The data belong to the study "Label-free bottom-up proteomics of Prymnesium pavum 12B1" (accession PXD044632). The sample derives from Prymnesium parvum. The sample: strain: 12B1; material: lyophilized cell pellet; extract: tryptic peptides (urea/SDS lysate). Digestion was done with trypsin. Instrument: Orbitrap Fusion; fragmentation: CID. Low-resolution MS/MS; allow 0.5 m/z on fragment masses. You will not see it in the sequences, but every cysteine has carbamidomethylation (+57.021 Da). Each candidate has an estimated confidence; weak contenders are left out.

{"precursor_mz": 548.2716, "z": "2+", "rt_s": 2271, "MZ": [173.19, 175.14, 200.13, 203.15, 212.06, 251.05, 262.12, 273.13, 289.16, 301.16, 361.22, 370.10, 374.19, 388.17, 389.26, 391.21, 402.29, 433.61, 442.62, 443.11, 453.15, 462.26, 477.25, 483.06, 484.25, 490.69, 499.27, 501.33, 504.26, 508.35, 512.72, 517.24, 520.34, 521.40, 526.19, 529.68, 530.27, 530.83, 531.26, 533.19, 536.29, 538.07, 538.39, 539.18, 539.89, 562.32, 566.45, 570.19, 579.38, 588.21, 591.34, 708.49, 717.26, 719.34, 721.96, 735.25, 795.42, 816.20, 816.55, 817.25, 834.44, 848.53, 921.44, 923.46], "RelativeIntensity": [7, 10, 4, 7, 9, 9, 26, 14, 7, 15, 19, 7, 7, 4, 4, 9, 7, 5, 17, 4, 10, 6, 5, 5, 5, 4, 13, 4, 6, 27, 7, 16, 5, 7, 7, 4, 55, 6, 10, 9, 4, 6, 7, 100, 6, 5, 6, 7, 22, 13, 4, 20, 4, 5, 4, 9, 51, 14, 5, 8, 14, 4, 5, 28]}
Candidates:
1. ATGASEAFVSR (confidence 0.99)
Elemental formula: C46H74N14O17 | Matched intensity: 61% | Cleavages seen: 9 of 10 | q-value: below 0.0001 | Source protein: CUE domain-containing protein (AB1Y20_006599, A0AB34J290) | Position in protein: 165-175 | Neutral mass: 1094.529 Da | Order not shown by the fragments: G3-A4
Interpreted peaks:
173.19: b2
175.14: y1
212.06: b3-H2O
262.12: y2
273.13: a4
301.16: b4
361.22: y3
370.10: b5-H2O
388.17: b5
462.26: y9^2
499.27: b6-H2O
508.35: y4
512.72: y10^2
517.24: b6
539.18: parent-H2O^2
562.32: y5-NH3
570.19: b7-H2O
579.38: y5
588.21: b7
708.49: y6
717.26: b8-H2O
735.25: b8
795.42: y7
834.44: b9
848.53: y8-H2O
921.44: b10
923.46: y9